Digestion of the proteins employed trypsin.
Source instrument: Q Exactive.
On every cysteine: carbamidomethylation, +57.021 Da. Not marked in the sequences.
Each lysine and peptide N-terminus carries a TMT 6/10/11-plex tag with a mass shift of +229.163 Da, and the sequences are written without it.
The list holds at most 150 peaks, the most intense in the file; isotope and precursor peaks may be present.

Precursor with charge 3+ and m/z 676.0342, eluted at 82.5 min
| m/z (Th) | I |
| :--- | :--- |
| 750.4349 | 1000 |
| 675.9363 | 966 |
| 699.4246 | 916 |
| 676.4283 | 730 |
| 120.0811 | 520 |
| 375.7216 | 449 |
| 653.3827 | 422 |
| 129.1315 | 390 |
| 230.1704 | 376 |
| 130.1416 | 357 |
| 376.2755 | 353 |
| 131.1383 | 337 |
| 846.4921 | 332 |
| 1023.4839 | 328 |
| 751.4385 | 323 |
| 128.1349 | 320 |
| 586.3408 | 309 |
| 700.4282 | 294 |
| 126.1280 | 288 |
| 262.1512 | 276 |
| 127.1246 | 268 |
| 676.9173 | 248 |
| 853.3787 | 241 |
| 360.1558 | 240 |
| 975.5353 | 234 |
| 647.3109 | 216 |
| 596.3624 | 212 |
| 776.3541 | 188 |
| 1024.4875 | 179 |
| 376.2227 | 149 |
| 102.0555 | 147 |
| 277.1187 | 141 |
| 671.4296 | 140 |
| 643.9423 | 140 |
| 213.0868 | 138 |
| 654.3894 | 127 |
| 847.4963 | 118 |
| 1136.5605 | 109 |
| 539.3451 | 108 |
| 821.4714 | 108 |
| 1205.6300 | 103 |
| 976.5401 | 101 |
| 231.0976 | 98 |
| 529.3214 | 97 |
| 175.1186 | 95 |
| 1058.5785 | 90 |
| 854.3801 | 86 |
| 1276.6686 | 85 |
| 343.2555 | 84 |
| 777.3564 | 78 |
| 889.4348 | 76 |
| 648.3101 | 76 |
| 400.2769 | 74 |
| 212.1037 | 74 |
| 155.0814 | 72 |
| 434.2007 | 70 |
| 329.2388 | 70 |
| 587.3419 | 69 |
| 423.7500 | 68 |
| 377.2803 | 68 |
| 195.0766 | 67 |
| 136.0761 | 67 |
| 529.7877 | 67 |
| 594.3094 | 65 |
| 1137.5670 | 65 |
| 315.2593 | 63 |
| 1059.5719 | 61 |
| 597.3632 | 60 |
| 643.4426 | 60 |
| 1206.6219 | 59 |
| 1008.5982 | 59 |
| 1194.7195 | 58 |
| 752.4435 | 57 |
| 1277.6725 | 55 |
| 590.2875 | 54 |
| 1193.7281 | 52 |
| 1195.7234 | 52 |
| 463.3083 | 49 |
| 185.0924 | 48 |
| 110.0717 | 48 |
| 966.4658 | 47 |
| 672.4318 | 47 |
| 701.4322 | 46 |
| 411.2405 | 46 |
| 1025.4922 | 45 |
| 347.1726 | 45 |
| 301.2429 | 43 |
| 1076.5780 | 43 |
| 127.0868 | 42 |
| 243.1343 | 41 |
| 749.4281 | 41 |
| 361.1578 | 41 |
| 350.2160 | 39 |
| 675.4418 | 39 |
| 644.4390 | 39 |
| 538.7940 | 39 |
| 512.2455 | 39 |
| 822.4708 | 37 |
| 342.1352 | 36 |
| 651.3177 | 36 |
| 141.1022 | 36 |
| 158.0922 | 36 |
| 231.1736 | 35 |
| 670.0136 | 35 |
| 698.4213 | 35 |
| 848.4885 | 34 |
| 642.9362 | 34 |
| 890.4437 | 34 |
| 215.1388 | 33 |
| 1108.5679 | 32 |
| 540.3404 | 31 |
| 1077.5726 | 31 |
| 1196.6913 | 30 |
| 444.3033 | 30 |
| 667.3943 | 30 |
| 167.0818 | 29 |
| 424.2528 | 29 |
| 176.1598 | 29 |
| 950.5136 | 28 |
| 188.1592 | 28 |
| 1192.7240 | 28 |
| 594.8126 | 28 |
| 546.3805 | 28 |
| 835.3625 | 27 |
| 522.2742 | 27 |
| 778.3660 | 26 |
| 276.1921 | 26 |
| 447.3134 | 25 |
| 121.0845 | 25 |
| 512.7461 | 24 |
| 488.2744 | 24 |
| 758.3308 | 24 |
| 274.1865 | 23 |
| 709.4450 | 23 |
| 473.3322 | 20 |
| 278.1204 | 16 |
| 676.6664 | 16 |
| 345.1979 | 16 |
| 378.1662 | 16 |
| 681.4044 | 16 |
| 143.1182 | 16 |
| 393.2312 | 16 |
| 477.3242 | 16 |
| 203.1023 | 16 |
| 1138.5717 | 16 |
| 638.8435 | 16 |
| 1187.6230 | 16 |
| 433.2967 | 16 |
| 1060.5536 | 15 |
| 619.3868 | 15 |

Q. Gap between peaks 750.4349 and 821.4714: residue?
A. Subtraction gives 71.0365, which matches the residue mass of alanine (A) (71.0371).

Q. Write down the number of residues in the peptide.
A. Its length is 15 residues.

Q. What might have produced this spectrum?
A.
  VAEGIFETEAPGGYK | 99%

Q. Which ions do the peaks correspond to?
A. imm(E) at 102.0555; imm(F) at 120.0811; imm(F) isotope at 121.0845; tag reporter at 126.1280; int PG-CO at 127.0868; tag reporter at 127.1246; tag reporter at 128.1349; tag reporter at 129.1315; tag reporter at 130.1416; tag reporter at 131.1383; imm(Y) at 136.0761; int PG at 155.0814; int ET-CO at 203.1023; int PGG at 212.1037; int ET-H2O at 213.0868; tag ion at 230.1704; int ET at 231.0976; tag ion isotope at 231.1736; int FE at 277.1187; int FE isotope at 278.1204; a1 at 301.2429; b1 at 329.2388; int FET-H2O at 360.1558; int FET-H2O isotope at 361.1578; y5^2 at 375.7216; y5^2 isotope at 376.2227; y1 at 376.2755; y1 isotope at 377.2803; int FET at 378.1662; b2 at 400.2769; y6^2 at 411.2405; b3 at 529.3214; y2 at 539.3451; b4 at 586.3408; b4 isotope at 587.3419; y3 at 596.3624; y3 isotope at 597.3632; y4 at 653.3827; y4 isotope at 654.3894; a5 at 671.4296; a5 isotope at 672.4318; b5 at 699.4246; b5 isotope at 700.4282; b5 2nd isotope at 701.4322; y5 at 750.4349; y5 isotope at 751.4385; y5 2nd isotope at 752.4435; y6 at 821.4714; y6 isotope at 822.4708; b6 at 846.4921; b6 isotope at 847.4963; y7 at 950.5136; b7 at 975.5353; b7 isotope at 976.5401; b8-H2O at 1058.5785; b8 at 1076.5780; b8 isotope at 1077.5726; b9-H2O at 1187.6230; b9 at 1205.6300; b10 at 1276.6686; b10 isotope at 1277.6725

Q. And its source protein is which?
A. Glyoxalase domain-containing protein 4 (Glod4, Q9CPV4), residues 110 to 124.

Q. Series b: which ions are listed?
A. b1, b2, b3, b4, b5, b6, b7, b8, b9 and b10.

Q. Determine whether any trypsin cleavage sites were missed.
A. No.

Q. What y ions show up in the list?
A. y1, y2, y3, y4, y5, y6 and y7.